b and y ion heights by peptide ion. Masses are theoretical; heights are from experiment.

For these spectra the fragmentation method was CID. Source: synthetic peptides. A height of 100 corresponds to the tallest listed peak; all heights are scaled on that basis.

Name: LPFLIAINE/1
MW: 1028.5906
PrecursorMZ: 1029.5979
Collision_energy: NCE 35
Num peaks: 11
358.213 14 b3
375.187 2 y3
471.297 19 b4
559.309 2 y5
584.381 24 b5
655.418 100 b6
672.393 4 y6
768.502 83 b7
819.461 2 y7
882.545 32 b8
916.514 5 y8

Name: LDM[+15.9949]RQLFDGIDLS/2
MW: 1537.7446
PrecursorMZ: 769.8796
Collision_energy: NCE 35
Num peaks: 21
229.118 3 b2
334.161 3 y3
504.266 3 y5
518.250 5 b8++
532.255 3 b4
546.761 11 b9++
603.303 22 b10++
619.293 8 y6
655.824 4 y11++
660.313 97 b5
713.338 2 y12++
717.358 100 b12++
773.397 6 b6
879.446 2 y8
920.466 33 b7
1007.504 2 y9
1035.493 22 b8
1092.514 7 b9
1163.605 1 y10
1205.598 35 b10
1320.625 10 b11

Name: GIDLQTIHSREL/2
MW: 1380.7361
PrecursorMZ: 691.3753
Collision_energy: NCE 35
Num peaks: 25
286.140 20 b3
399.224 9 b4
417.246 14 y3
428.238 3 y7++
439.740 2 b8++
483.256 13 b9++
492.267 7 y8++
504.278 69 y4
527.282 8 b5
548.809 47 y9++
561.307 35 b10++
606.323 41 y10++
625.828 45 b11++
628.330 12 b6
641.337 100 y5
662.865 17 y11++
741.414 6 b7
754.421 36 y6
855.468 70 y7
878.473 37 b8
965.505 13 b9
983.527 35 y8
1096.611 3 y9
1121.606 2 b10
1211.638 6 y10

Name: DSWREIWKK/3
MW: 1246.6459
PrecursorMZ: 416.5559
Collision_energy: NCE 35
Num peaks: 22
147.113 7 y1
203.066 12 b2
231.147 3 y3++
273.127 2 b4++
275.208 4 y2
287.689 24 y4++
337.648 12 b5++
352.211 3 y5++
389.146 9 b3
394.190 11 b6++
430.261 13 y6++
461.287 47 y3
487.230 2 b7++
523.301 100 y7++
545.247 3 b4
551.277 11 b8++
566.817 18 y8++
574.371 7 y4
674.289 17 b5
703.414 3 y5
787.373 3 b6
973.453 3 b7

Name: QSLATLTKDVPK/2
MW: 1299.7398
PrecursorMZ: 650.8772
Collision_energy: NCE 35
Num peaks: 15
244.166 88 y2
343.234 75 y3
458.261 25 y4
486.790 25 y9++
543.332 38 y10++
577.824 38 b11++
586.356 62 y5
687.404 62 y6
800.488 50 y7
901.535 62 y8
958.520 50 b9
972.572 50 y9
1057.589 100 b10
1085.656 12 y10
1172.688 12 y11

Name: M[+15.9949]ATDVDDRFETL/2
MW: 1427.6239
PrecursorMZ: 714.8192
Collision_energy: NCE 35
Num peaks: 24
219.080 5 b2
233.150 11 y2
320.127 3 b3
362.192 3 y3
435.154 6 b4
460.693 1 b8++
497.746 6 y8++
509.261 4 y4
534.223 15 b5
555.259 6 y9++
598.748 23 b10++
605.783 4 y10++
649.250 100 b6
665.362 13 y5
764.277 7 b7
780.389 9 y6
895.416 33 y7
920.378 9 b8
994.484 10 y8
1067.446 10 b9
1109.511 12 y9
1196.489 37 b10
1210.559 11 y10
1297.536 2 b11